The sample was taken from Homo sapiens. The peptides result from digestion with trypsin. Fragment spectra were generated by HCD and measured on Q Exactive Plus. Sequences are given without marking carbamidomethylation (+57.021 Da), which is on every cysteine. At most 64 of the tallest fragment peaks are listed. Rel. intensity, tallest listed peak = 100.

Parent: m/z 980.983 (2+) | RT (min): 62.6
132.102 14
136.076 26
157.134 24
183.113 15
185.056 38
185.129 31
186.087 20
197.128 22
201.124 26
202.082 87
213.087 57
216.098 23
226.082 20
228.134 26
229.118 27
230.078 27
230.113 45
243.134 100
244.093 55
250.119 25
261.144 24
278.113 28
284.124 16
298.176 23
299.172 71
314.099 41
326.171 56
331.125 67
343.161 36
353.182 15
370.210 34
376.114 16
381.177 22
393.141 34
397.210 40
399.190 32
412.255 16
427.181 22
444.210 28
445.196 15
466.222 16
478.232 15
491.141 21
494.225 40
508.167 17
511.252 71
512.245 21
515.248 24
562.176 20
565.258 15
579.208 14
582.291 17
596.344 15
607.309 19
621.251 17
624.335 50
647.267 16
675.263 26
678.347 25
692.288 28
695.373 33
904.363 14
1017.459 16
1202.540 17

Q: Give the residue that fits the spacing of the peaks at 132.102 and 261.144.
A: The difference is 129.042, which corresponds to glutamate (E), residue mass 129.043.

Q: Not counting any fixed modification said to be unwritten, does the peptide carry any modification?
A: No, there is none to report.

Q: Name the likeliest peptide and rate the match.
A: LDNYDAPDIANIAISNEL
Estimated probability: 0.99

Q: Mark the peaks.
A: 132.102: y1, 136.076: Imm-Y, 201.124: a2, 229.118: b2, 243.134: y2-H2O, 261.144: y2, 284.124: int DAP, 299.172: int IAN, 326.171: int PDI, 331.125: int SNE, 343.161: b3, 370.210: int ANIA, 393.141: int DNY, 397.210: int APDI, 412.255: int IANI, 444.210: y4-H2O, 445.196: y4-NH3, 508.167: int DNYD, 511.252: int PDIAN, 621.251: b5, 624.335: int PDIANI, 675.263: b6-NH3, 692.288: b6, 904.363: b8, 1017.459: b9, 1202.540: b11

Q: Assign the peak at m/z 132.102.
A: m/z 132.102 represents y1, namely the last residue (L), charge 1+.

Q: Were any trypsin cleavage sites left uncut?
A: No missed sites.

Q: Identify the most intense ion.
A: Ion: y2-H2O. m/z: 243.134. Corresponds to the last 2 residues (EL), charge 1+ after loss of water.

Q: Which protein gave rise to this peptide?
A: Clathrin heavy chain 1 (CLTC, Q00610), residues 1047 to 1064.